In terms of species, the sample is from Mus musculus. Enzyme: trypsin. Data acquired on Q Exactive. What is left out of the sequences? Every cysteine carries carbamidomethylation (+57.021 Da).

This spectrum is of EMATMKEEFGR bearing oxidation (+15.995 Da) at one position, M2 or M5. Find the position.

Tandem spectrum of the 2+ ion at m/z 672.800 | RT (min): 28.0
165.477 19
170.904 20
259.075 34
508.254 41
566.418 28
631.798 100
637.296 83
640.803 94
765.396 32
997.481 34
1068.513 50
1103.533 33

M2 bears the modification, and the peptide is EM(ox)ATMKEEFGR. Ion(s) y8 at 997.481 and y9 at 1068.513: match for M2, no match for M5.

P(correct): 0.99
Interpreted peaks: {"b2-H2O": 259.075, "y4": 508.254, "y5": 637.296, "precursor-CH4SO(2+)": 640.803, "y6": 765.396, "y8": 997.481, "y9": 1068.513}